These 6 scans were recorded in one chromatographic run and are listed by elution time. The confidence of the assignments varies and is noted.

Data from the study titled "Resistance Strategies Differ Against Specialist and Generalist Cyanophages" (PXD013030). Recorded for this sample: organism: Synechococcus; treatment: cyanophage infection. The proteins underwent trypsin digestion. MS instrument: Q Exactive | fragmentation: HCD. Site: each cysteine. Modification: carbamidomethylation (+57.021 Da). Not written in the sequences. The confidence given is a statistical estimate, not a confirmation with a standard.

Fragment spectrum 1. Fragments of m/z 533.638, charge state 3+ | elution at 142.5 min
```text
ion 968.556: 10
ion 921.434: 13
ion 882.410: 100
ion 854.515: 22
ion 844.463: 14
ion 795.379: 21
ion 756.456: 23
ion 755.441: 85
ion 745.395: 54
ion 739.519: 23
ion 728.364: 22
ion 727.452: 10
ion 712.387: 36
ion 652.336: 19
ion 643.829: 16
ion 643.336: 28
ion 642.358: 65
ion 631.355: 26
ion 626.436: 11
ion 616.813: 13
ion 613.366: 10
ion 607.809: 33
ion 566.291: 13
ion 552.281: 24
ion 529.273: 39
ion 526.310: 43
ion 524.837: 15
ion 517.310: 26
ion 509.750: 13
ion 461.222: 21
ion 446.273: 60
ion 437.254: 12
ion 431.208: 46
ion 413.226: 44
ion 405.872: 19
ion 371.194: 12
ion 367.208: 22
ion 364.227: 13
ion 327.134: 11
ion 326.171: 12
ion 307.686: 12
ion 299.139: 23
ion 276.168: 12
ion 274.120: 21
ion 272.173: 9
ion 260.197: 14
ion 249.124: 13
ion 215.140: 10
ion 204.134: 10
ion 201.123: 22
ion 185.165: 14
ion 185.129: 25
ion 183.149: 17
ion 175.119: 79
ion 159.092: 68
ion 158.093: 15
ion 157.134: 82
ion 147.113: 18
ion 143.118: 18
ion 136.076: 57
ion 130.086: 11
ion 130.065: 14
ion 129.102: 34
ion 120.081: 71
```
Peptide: SGRLD[Methyl]VLVNNAGITR
Certainty: outside chance
Labelled peaks: 175.12 y1 | 276.17 y2 | 446.27 y4 | 517.31 y5 | 631.36 y6 | 745.40 y7 | 844.46 y8 | 642.36 b6 | 755.44 b7 | 854.52 b8 | 968.56 b9 | 158.09 y1-NH3 | 728.36 y7-NH3 | 727.45 a7

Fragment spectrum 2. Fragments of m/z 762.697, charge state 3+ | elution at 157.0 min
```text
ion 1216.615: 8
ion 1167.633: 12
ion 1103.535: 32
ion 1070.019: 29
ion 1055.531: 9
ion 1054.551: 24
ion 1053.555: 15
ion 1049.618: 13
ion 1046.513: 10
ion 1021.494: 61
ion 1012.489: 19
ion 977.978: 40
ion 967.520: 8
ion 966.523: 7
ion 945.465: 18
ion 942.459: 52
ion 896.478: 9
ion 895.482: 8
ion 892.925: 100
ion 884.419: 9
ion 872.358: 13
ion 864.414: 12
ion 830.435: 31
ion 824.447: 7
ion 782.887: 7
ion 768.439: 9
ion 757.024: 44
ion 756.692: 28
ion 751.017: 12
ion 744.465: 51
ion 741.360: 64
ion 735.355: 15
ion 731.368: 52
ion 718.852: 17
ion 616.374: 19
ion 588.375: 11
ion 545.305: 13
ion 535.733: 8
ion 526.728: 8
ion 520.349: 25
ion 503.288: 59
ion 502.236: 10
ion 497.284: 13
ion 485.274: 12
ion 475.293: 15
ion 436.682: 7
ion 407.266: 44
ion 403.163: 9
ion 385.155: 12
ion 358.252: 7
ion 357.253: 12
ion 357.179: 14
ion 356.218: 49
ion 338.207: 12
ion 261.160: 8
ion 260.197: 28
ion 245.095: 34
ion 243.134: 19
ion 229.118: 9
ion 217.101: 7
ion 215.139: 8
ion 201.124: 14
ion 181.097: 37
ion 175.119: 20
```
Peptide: unknown

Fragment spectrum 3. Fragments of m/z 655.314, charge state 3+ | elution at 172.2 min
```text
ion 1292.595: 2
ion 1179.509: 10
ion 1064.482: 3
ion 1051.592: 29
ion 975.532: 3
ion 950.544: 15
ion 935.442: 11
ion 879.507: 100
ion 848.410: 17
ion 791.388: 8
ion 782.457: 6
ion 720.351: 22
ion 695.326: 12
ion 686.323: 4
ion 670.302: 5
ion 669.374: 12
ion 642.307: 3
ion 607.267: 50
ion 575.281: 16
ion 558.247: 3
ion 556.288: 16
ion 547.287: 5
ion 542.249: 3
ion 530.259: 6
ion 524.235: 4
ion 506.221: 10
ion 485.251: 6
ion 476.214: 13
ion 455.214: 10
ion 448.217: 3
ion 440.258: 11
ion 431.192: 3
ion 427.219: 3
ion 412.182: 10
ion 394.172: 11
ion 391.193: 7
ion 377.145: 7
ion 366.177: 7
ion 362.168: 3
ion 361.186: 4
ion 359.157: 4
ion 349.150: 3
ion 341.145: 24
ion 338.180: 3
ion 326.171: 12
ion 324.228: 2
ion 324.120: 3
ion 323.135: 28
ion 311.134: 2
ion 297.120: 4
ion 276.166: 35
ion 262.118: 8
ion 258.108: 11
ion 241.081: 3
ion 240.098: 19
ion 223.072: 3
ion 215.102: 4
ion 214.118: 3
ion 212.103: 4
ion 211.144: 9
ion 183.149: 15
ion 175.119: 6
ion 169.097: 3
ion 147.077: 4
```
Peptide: none found

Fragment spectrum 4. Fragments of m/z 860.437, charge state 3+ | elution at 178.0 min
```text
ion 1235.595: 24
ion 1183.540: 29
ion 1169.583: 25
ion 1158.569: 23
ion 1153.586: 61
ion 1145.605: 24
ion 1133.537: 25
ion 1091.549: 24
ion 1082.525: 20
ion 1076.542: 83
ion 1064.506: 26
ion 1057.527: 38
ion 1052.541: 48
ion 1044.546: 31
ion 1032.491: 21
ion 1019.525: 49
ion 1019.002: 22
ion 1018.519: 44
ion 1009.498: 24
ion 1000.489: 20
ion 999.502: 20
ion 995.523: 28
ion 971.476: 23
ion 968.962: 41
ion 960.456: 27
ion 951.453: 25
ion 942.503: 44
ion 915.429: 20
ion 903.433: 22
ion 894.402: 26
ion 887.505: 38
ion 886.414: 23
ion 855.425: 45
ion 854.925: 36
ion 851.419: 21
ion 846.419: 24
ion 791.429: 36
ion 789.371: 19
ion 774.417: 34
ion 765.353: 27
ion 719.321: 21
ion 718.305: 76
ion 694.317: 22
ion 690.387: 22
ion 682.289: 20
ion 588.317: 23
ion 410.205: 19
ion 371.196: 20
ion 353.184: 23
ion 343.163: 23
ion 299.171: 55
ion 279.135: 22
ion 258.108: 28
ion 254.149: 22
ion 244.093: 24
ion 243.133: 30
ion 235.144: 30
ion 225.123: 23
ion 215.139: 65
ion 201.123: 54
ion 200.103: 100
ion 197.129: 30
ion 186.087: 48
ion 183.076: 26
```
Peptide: ELGQPIIM[Oxidation]HDYITGGFTANTGLSK
Certainty: outside chance
Labelled peaks: 690.39 y7 | 791.43 y8 | 995.52 y10 | 1052.54 y11 | 1153.59 y12 | 971.48 y18++ | 1076.54 y20++ | 243.13 b2 | 1019.00 y19-H2O++ | 1044.55 y20-CH4SO++ | 225.12 b2-H2O | 410.21 b4-H2O | 1018.52 b9-NH3 | 1133.54 b10-NH3 | 886.41 b16-NH3++ | 215.14 a2 | 299.17 internal LGQ | 1019.53 b9-NH3 iso1

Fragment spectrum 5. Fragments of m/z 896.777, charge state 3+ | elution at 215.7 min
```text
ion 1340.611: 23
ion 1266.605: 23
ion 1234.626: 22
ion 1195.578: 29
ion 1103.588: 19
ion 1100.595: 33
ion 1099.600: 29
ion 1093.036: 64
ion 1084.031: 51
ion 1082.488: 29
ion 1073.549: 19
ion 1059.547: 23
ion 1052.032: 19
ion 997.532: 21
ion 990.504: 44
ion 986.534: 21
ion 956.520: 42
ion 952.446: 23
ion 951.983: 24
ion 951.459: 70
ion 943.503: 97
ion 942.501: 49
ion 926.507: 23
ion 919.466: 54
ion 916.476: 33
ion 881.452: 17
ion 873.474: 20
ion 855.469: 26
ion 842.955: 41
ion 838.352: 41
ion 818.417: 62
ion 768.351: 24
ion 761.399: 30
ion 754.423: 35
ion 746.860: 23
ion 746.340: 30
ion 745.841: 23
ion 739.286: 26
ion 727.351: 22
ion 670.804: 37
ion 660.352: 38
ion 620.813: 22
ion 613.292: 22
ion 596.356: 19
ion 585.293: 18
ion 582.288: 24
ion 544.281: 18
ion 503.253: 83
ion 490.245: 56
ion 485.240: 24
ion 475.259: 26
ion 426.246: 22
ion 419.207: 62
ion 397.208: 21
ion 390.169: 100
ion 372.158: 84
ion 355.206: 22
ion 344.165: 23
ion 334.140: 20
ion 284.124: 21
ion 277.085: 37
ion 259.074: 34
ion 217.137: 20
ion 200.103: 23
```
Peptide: EMLLPPDEDAN[Deamidated]IIMLATGTGIAPM[Oxidation]R at M+2
Certainty: probable
Modifications: deamidation on N11 and oxidation on M24 | Monoisotopic mass: 2685.3064 Da | Explained intensity: 25%
Labelled peaks: 419.21 y3 | 490.25 y4 | 660.35 y6 | 761.40 y7 | 818.42 y8 | 919.47 y9 | 990.50 y10 | 1103.59 y11 | 1234.63 y12 | 881.45 y17++ | 355.21 y3-CH4SO | 426.25 y4-CH4SO | 596.36 y6-CH4SO | 754.42 y8-CH4SO | 855.47 y9-CH4SO | 926.51 y10-CH4SO

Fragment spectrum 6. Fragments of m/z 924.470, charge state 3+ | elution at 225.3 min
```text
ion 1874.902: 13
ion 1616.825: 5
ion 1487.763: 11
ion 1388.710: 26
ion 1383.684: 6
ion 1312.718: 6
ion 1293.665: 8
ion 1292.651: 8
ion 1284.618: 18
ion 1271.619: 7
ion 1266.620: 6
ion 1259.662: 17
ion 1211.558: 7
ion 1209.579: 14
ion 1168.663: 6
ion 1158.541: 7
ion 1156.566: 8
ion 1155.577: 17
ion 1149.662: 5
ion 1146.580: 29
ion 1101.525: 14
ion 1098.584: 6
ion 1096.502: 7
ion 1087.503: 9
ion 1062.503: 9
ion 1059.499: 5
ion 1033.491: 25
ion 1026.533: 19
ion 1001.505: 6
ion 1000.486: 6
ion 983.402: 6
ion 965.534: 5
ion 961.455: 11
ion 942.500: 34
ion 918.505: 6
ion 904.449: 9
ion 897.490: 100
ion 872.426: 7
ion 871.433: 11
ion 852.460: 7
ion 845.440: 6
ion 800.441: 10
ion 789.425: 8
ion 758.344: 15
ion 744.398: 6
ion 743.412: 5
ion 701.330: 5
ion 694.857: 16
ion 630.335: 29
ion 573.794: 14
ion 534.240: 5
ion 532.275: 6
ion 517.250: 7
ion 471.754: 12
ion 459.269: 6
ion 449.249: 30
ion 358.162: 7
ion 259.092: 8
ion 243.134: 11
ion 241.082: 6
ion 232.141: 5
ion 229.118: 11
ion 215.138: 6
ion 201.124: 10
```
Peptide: QFGINDIEEILDVEEEPGLGNGGLGR at M+1
Certainty: uncertain
Close rivals: Q[Deamidated]FGINDIEEILDVEEEPGLGNGGLGR (outside chance); QFGIN[Deamidated]DIEEILDVEEEPGLGNGGLGR (outside chance)
Labelled peaks, assuming the first: 232.14 y2 | 459.27 y5 | 630.34 y7 | 743.41 y8 | 800.44 y9 | 897.49 y10 | 449.25 y10++ | 1026.53 y11 | 1155.58 y12 | 1284.62 y13 | 1383.68 y14 | 1266.62 y13-H2O | 358.16 internal DIE